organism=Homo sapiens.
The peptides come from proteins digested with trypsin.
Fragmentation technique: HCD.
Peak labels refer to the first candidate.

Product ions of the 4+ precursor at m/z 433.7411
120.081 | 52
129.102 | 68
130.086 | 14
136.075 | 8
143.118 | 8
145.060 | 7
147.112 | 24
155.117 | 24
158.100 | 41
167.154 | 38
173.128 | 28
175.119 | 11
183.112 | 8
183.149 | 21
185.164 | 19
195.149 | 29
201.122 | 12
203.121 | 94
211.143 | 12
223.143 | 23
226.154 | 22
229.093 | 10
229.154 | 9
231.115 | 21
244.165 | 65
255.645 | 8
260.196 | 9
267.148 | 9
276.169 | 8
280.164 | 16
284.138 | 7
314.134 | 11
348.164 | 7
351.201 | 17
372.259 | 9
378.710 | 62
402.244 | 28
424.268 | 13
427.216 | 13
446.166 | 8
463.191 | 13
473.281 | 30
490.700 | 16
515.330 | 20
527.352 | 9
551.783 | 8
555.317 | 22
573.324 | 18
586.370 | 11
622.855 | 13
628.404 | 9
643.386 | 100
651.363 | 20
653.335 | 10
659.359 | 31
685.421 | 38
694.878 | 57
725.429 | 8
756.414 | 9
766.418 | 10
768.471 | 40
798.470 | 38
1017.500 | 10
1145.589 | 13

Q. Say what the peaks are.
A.
- 120.081: immonium F
- 129.102: y1-H2O
- 130.086: y1-NH3
- 147.112: y1
- 203.121: a2
- 226.154: y2-H2O
- 229.093: GGN internal
- 231.115: b2
- 244.165: y2
- 314.134: PDT internal
- 372.259: y3
- 427.216: PDTL internal
- 622.855: y11^2
- 651.363: y12^2
- 694.878: y13^2
- 798.470: y7

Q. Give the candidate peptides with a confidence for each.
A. MVISGGNFKPDTLKPK
Reliability: 0.99
Next best: none in contention

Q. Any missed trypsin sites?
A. No missed sites.

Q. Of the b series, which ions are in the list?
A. b2.

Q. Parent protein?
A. Chromatin-remodeling ATPase INO80 (INO80, Q9ULG1), residues 1247 to 1262.

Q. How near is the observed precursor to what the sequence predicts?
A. Theory gives m/z 433.7420; the error is then -2.1 ppm.